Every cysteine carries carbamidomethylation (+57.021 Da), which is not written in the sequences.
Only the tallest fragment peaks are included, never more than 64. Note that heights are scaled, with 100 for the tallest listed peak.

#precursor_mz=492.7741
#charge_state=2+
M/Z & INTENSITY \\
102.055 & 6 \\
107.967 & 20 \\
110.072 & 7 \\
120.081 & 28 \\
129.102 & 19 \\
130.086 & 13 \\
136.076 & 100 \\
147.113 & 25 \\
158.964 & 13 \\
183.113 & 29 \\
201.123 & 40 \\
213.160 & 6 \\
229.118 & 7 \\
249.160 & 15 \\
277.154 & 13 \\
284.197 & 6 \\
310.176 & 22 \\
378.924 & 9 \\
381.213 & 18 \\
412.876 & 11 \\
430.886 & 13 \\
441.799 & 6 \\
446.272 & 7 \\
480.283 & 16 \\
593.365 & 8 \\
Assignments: y(1) 147.113, y(2) 310.176, y(3) 381.213, y(4) 480.283, y(5) 593.365, b(2) 229.118, y(1)-18 129.102, y(1)-17 130.086, a(1) 102.055, a(2) 201.123, int(LV) 213.160, int(YL-28) 249.160, int(YL) 277.154, int(LVA) 284.197, immonium Y 136.076
Sequence: EVYLVAYK
Probability: 99%
Modifications: none
Intensity explained: 69%
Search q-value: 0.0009
Source protein: RCG31930 (Mup4, A0A8I6A4R9)
Residues: 85-92
Taxon: Rattus norvegicus

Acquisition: The specimen is from Rattus norvegicus. Recorded for this sample: method: nanoLC-MS/MS, data-dependent acquisition, label-free. The digesting enzyme was trypsin.